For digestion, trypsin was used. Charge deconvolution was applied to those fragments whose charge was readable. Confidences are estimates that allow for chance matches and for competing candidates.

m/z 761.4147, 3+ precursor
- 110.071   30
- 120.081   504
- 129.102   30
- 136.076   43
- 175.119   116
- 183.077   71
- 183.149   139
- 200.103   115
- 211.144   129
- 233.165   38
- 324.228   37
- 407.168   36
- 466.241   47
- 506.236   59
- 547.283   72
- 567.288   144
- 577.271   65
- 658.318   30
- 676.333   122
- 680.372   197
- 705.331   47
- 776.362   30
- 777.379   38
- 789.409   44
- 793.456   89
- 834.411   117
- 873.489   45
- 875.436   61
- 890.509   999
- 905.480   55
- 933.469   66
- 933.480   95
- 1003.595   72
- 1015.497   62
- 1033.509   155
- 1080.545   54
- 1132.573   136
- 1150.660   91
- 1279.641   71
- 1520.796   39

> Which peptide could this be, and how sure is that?
AQPGDHVAVTGVFLPLLTSGFR, firm

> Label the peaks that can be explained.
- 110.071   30 [imm. H]
- 120.081   504 [imm. F]
- 129.102   30 [?]
- 136.076   43 [?]
- 175.119   116 [y1]
- 183.077   71 [b2-NH3]
- 183.149   139 [int LP-CO]
- 200.103   115 [b2]
- 211.144   129 [int LP]
- 233.165   38 [?]
- 324.228   37 [int LPL]
- 407.168   36 [int PGDH]
- 466.241   47 [y4]
- 506.236   59 [int PGDHV]
- 547.283   72 [?]
- 567.288   144 [y5]
- 577.271   65 [int PGDHVA]
- 658.318   30 [?]
- 676.333   122 [?]
- 680.372   197 [y6]
- 705.331   47 [b7]
- 776.362   30 [b8]
- 777.379   38 [?]
- 789.409   44 [?]
- 793.456   89 [y7]
- 834.411   117 [?]
- 873.489   45 [y8-NH3]
- 875.436   61 [b9]
- 890.509   999 [y8]
- 905.480   55 [?]
- 933.469   66 [?]
- 933.480   95 [?]
- 1003.595   72 [y9]
- 1015.497   62 [b11-H2O]
- 1033.509   155 [b11]
- 1080.545   54 [?]
- 1132.573   136 [b12]
- 1150.660   91 [y10]
- 1279.641   71 [b13]
- 1520.796   39 [?]

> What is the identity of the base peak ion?
Assignment for m/z 890.509: y8, i.e. the last 8 residues (PLLTSGFR), charge 1+.

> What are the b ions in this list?
b2, b7, b8, b9, b11, b12 and b13.